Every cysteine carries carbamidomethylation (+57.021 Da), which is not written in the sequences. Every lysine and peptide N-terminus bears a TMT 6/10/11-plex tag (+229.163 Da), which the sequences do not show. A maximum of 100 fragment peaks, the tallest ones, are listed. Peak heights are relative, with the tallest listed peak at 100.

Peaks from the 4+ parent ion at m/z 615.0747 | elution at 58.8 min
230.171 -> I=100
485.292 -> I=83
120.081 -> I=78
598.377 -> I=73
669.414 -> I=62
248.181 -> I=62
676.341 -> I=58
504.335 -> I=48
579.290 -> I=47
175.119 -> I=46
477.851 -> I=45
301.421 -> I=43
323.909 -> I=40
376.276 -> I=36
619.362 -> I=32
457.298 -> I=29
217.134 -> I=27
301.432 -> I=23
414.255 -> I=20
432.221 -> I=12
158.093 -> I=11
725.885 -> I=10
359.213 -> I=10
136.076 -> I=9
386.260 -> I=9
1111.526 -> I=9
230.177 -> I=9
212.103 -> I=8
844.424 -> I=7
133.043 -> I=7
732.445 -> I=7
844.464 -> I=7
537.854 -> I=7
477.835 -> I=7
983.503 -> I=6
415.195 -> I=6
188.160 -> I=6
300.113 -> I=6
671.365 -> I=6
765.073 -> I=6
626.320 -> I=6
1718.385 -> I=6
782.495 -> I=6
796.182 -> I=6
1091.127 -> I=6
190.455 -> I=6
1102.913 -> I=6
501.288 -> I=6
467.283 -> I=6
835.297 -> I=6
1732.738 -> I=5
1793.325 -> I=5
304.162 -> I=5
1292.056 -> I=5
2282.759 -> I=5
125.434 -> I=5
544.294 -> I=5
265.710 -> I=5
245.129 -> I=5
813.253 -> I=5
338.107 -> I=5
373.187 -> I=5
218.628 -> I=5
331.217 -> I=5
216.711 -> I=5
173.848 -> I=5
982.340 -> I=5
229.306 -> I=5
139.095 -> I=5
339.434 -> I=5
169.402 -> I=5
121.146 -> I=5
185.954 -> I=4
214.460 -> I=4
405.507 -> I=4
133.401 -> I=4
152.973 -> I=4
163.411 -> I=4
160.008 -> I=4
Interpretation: PSALAIFTCRPNSHPFQER
Match confidence: 0.99
Modified residues: only the fixed ones
Precursor mass error: +4.5 ppm
Bond coverage: 11 of 18
Protein: Sarcolemmal membrane-associated protein (Slmap, Q3URD3)
Protein positions: 2-20
Taxon: Mus musculus
Measured neutral mass: 2456.270 Da
Ions assigned: 120.081 -> imm. F | 133.043 -> imm. C(cam) | 158.093 -> y1-NH3 | 175.119 -> y1 | 212.103 -> int. PN | 217.134 -> int. PF-CO | 230.171 -> whole tag | 245.129 -> int. PF | 304.162 -> y2 | 373.187 -> int. PFQ | 386.260 -> a2 | 414.255 -> b2 | 415.195 -> y3-NH3 | 432.221 -> y3 | 457.298 -> a3 | 467.283 -> b3-H2O | 485.292 -> b3 | 579.290 -> y4 | 598.377 -> b4 | 669.414 -> b5 | 676.341 -> y5 | 782.495 -> b6 | 1111.526 -> y9
Probably mixed in: EAADLDRLIDQK (3+, m/z 615.69): 376.276 -> y1 | 501.288 -> b3 | 504.335 -> y2 | 619.362 -> y3 | 732.445 -> y4 | 844.424 -> b6

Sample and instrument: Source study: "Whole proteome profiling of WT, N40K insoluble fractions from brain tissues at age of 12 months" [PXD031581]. Sample origin: Mus musculus. Sample details: run type: fraction series; material: hippocampus; time: 12 months of age; extract: RIPA-insoluble fraction (8 M urea, 2% SDS); tmt mix: wild type and N40K transgenic; fraction: 36. Cleavage enzyme: trypsin. Acquisition details: instrument Q Exactive HF, fragmentation HCD.